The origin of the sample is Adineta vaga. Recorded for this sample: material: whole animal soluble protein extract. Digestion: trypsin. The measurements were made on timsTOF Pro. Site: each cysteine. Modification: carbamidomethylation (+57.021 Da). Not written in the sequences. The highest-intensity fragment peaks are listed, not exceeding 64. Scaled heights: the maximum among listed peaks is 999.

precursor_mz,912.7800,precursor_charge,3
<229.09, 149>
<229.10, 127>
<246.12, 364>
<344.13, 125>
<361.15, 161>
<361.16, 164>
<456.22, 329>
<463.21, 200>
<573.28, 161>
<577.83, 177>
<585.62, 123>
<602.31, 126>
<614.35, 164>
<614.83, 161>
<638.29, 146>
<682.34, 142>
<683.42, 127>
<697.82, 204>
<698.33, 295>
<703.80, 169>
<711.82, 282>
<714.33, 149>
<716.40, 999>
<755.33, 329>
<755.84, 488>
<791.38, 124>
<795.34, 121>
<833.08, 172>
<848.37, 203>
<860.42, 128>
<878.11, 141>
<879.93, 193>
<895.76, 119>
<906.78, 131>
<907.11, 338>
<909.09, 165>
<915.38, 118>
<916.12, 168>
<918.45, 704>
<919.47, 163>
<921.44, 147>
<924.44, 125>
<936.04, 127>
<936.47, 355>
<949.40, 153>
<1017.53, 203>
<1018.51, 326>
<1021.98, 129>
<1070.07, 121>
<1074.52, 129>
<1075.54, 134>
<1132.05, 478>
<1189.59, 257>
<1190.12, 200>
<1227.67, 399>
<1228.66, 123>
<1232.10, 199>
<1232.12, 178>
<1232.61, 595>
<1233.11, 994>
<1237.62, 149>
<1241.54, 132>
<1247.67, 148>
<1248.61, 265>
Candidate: CLSINNYICHFSPLVSDPDMILK - 0.99
Explained intensity: 44%; Backbone bonds with an ion: 11 of 22; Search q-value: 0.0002; Cleavage: one end was not made by the enzyme; Stretches of unproven order: C1-L2, N5-Y7, C9-H10, P13-L14, S16-D17, P18-K23
Ion assignments: 716.40 [y6], 918.45 [y8], 1132.05 [y19 2+], 1227.67 [y11], 246.12 [a2], 936.47 [y16 2+], 907.11 [prec-NH3 3+], 456.22 [b4-H2O], 755.33 [b12 2+], 711.82 [b11 2+], 848.37 [b7-NH3], 1017.53 [y9], 1232.10 [y21 2+], 879.93 [y15 2+], 361.16 [b3], 614.35 [y11 2+], 229.09 [int NN], 638.29 [b10 2+], 906.78 [prec-H2O 3+], 860.42 [b14 2+], 602.31 [y5-NH3], 344.13 [int PDM], 795.34 [b13-NH3 2+]